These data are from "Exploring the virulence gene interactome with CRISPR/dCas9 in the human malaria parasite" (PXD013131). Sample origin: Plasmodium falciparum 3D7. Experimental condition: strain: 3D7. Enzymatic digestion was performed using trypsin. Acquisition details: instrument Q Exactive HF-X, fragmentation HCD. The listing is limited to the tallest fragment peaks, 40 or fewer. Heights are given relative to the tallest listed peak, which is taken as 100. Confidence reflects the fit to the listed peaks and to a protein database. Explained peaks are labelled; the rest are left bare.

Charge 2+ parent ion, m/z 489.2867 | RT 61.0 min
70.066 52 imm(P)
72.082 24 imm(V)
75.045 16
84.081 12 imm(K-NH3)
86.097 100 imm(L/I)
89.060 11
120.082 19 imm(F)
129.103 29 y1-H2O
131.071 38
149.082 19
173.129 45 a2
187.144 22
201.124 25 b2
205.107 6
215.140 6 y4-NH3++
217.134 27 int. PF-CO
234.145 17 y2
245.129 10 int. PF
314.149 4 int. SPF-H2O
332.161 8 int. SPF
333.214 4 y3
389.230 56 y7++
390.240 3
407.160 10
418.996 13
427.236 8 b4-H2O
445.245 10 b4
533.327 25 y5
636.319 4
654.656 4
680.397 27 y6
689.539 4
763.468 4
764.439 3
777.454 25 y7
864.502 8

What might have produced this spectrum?
LSPFSLVSK [99%]

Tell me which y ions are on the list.
y2, y3, y5, y6 and y7.

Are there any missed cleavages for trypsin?
Zero missed sites.